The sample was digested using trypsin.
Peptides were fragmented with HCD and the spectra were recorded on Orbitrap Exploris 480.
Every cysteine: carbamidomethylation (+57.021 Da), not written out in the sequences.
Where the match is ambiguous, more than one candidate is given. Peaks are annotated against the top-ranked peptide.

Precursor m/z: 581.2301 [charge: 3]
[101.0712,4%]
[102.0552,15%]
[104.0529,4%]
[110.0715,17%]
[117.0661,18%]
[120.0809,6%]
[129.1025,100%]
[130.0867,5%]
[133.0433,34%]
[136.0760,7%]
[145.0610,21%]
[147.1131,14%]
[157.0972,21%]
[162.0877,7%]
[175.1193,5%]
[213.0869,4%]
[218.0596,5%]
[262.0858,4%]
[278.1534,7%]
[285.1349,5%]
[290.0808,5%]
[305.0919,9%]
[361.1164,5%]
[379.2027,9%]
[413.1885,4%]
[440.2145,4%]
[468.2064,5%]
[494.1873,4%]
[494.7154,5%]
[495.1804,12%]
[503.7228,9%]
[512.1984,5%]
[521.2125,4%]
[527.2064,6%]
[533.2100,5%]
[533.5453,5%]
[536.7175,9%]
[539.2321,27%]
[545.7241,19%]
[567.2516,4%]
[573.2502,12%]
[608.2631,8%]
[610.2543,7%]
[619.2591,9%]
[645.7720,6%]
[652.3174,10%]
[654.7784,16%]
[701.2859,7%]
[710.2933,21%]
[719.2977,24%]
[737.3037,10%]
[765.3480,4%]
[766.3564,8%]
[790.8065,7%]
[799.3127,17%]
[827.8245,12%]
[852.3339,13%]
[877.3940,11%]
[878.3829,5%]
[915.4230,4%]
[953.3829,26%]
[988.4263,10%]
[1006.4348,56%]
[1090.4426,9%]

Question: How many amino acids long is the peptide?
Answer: It has 14 residues.

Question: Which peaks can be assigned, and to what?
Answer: Imm-C(cam) (133.0433) | y7 (953.3829) | y11^2+ (719.2977) | b2 (145.0610) | y11-H2O^2+ (710.2933) | y8^2+ (545.7241) | a2 (117.0661) | Imm-H (110.0715) | y12^2+ (799.3127) | y10^2+ (654.7784) | Imm-E (102.0552) | y6 (852.3339) | y3 (495.1804) | y13^2+ (827.8245) | y5 (737.3037) | y8-H2O^2+ (536.7175) | y8 (1090.4426) | b3 (305.0919) | y9^2+ (619.2591) | y4 (608.2631) | y9-H2O^2+ (610.2543) | y12-NH3^2+ (790.8065) | y10-H2O^2+ (645.7720) | Imm-F (120.0809) | int. CEA (361.1164) | y12^3+ M+1 (533.5453) | y1 (175.1193) | y12^3+ (533.2100) | b9-H2O^2+ (494.1873)

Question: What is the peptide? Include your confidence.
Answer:
1. SGCEAFHTDELCCR: secure